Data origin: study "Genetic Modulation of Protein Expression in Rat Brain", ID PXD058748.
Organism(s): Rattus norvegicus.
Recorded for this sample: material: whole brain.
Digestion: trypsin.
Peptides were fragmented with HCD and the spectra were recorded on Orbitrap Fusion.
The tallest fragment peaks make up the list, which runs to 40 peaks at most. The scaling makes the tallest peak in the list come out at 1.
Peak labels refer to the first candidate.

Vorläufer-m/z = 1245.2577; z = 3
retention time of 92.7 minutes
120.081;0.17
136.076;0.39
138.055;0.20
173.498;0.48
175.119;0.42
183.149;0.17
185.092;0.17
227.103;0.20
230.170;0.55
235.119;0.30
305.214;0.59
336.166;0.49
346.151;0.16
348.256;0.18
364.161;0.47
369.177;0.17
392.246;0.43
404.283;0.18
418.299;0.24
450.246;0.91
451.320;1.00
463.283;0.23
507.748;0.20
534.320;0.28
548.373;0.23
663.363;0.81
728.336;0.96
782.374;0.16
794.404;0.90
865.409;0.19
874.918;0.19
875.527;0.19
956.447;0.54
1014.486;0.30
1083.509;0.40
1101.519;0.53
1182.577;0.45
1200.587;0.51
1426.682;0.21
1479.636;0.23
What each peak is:
* 175.119 = y1
* 450.246 = y3
* 728.336 = y5
* 956.447 = y7
* 1479.636 = y12
* 392.246 = b1
* 463.283 = b2
* 534.320 = b3
* 663.363 = b4
* 794.404 = b5
* 1014.486 = b7
* 1101.519 = b8
* 1200.587 = b9
* 1426.682 = b11
* 782.374 = b12++
* 1083.509 = b8-H2O
* 1182.577 = b9-H2O
* 865.409 = b14-H2O++
* 185.092 = int PS
* 227.103 = int PE
* 235.119 = int HP
* 346.151 = int PEH-H2O
* 364.161 = int PEH
* 369.177 = int PSPS
* 120.081 = imm(F)
* 136.076 = imm(Y)
* 305.214 = intact tag
Best match: [+304.2071]-SAAEMYGSVPEHPSPSPLLSSSFDLDYDFQR - 0.99
Modified residues: a TMTpro tag on the N-terminus; Calculated mass: 3732.7578 Da; Matched intensity: 72%; Organism: Rattus norvegicus; Neutral mass: 3732.751 Da; Stretches of unproven order: Y6-G7, P10-E11, P13-L19, S20-D24, L25-D26, Y27-D28, F29-Q30